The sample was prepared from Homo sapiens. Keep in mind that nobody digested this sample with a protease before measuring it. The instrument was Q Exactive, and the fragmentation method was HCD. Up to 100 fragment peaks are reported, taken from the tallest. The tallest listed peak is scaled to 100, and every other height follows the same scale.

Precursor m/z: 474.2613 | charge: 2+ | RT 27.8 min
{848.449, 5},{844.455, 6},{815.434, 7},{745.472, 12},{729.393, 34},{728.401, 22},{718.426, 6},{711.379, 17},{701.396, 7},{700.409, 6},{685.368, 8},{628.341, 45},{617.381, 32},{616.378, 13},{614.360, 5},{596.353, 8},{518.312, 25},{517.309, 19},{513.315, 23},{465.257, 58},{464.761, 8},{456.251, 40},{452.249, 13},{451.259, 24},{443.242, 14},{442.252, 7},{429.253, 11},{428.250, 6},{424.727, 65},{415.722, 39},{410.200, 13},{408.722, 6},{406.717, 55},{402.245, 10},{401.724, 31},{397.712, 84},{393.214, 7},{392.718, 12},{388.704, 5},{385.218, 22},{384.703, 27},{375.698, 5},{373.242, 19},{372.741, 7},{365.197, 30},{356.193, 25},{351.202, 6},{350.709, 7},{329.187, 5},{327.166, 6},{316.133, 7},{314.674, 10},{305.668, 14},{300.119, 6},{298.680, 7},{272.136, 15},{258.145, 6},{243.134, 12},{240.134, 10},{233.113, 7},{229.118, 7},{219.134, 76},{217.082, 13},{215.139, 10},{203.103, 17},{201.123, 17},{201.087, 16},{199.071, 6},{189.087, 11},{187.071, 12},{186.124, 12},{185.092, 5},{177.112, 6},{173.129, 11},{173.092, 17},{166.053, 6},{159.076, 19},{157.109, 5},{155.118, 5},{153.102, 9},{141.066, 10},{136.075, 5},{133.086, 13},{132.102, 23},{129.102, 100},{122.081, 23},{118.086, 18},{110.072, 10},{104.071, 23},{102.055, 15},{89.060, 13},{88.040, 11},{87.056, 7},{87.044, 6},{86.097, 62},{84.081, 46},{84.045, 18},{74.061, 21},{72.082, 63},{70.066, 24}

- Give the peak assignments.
  y1 +V	118.086
y2 +T	219.134
b2 +RD	272.136
b3 +I	385.218
b4 +K	513.315
b5 +D	628.341
b5++	314.674
b6 +T	729.393
b6++	365.197
b7++ +T	415.722
y2-H2O	201.123
b5-H2O++	305.668
b6-H2O	711.379
b6-H2O++	356.193
b7-H2O++	406.717
a6	701.396
precursor-H2O++	465.257
imm(V)	72.082
imm(T)	74.061
imm(K-NH3)	84.081
imm(L/I)	86.097
imm(D)	88.040

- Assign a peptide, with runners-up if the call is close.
  RDIKDTTV (confidence 98%)